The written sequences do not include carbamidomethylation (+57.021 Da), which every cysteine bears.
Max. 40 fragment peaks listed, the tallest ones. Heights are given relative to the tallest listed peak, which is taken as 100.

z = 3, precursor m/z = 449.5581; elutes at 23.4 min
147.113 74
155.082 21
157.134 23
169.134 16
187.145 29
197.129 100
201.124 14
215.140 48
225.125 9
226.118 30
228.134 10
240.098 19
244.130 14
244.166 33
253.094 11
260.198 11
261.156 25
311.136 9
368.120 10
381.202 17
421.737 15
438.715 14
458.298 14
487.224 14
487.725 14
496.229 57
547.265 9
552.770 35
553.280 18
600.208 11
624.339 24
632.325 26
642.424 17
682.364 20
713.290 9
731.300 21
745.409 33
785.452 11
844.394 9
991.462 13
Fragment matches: 147.11 y1, 215.14 a2, 225.13 b2-H2O, 244.13 y2-NH3, 261.16 y2, 368.12 int. DDH, 381.20 y6 2+, 438.72 y7 2+, 487.22 b8 2+, 487.73 b8 2+ M+1, 496.23 y8 2+, 552.77 y9 2+, 624.34 y5, 991.46 y8
Leading candidate: ELLDDHSYLNK
Estimated probability: 99%
Other candidates: none in contention
PTMs: none
Chemical formula: C59H91N15O21
Calculated mass: 1345.6514 Da
Error: +0.8 ppm
Intensity explained: 40%
Cleavages seen: 8 of 10
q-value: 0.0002
Order not shown by the fragments: E1-L2, S7-Y8

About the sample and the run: The sample: organism: Plasmodium falciparum; strain: NF54; extract: streptavidin pull-down of biotinylated proteins; method: nanoLC-MS/MS Orbitrap Exploris 480 DDA positive mode. Protease used: trypsin. Frag. method: HCD.